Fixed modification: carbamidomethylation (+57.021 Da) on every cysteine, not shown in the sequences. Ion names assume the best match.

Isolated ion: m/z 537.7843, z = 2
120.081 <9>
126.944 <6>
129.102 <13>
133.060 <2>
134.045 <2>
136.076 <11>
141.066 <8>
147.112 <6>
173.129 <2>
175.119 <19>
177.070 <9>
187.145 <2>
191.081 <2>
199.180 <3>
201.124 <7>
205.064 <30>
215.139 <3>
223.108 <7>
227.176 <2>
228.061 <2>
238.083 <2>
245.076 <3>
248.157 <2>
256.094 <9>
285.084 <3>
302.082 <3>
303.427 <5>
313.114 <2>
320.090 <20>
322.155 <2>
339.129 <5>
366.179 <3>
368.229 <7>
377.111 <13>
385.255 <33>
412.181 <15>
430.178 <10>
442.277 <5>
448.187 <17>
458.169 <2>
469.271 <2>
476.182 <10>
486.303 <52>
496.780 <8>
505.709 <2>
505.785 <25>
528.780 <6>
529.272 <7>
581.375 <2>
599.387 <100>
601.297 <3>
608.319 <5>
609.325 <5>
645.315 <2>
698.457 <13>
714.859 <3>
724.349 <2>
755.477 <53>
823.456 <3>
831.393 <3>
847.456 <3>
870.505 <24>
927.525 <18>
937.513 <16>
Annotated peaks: [(141.07, "b(2)-CH4SO"), (175.12, "y(1)"), (177.07, "a(2)"), (187.15, "IT-CO internal"), (205.06, "b(2)"), (215.14, "IT internal"), (256.09, "b(3)-CH4SO"), (302.08, "b(3)-H2O"), (313.11, "b(4)-CH4SO"), (320.09, "b(3)"), (368.23, "y(3)-NH3"), (377.11, "b(4)"), (385.26, "y(3)"), (412.18, "b(5)-CH4SO"), (448.19, "a(5)"), (458.17, "b(5)-H2O"), (476.18, "b(5)"), (486.30, "y(4)"), (505.79, "p-CH4SO(2+)"), (528.78, "p-H2O(2+)"), (529.27, "p-NH3(2+)"), (581.38, "y(5)-H2O"), (599.39, "y(5)"), (698.46, "y(6)"), (755.48, "y(7)"), (870.51, "y(8)"), (927.53, "y(9)")]
First choice: M[+15.9949]GDGVITPLR
How sure: very high
Could also be: none found
Theoretical neutral mass: 1073.5539 Da | Share of listed intensity explained: 74% | Measured neutral mass: 1073.554 Da | Order taken from the database: P8-L9

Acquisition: Protein cleavage by trypsin. Fragmented using HCD.